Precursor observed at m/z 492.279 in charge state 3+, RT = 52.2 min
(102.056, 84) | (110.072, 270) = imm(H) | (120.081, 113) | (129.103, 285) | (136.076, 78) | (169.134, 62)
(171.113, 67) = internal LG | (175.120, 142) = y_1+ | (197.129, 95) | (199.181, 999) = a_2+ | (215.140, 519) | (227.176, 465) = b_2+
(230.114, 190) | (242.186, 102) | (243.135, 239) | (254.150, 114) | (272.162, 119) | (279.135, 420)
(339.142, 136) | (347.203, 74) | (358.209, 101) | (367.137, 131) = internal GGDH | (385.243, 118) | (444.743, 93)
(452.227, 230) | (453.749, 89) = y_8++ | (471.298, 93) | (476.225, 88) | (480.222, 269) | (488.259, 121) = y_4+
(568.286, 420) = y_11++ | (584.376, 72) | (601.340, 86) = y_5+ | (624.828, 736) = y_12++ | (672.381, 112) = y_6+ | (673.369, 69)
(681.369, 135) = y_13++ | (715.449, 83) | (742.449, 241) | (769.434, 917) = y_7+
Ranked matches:
1. LLLGGDHPAIAQNR | confident, 99%
Elemental formula: C64H107N21O19
Calculated mass: 1473.8052 Da
Species: Nematostella vectensis
Residues whose order the peaks leave open: G4-D6, A11-N13

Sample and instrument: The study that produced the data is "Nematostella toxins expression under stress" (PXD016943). The biological source of the sample is Nematostella vectensis. Recorded for this sample: material: whole polyps (3 females pooled); strain: North Carolina population; treatment: control (20 °C, normal conditions). The protease used was trypsin. Fragment spectra were generated by HCD and measured on Q Exactive.